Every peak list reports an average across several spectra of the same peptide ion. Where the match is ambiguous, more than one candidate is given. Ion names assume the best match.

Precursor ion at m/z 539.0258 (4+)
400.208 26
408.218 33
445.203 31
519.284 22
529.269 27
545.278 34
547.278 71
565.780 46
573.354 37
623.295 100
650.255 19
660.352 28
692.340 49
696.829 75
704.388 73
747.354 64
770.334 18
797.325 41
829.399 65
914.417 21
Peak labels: y3 +NFK = 408.218 | y4 +H = 545.278 | y5 +F = 692.340 | y6 +H = 829.399 | y9++ +STL = 565.780 | y10++ +D = 623.295 | y11++ +F = 696.829 | y12++ +T = 747.354 | b4 = 400.208 | b5 +F = 547.278 | b6 +L = 660.352 | b5-H2O = 529.269 | a5 = 519.284
Best candidate: TQIGFLTFDSTLHFHNFK (almost certain)
Mods: none; Molecular formula: C102H145N25O27; Calculated monoisotopic mass: 2152.0742 Da; Matched intensity: 73%; Backbone bonds with an ion: 10 of 17; Stretches of unproven order: T1-G4, S10-L12, N16-K18

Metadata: The sample was prepared from Zea mays. These are CID spectra.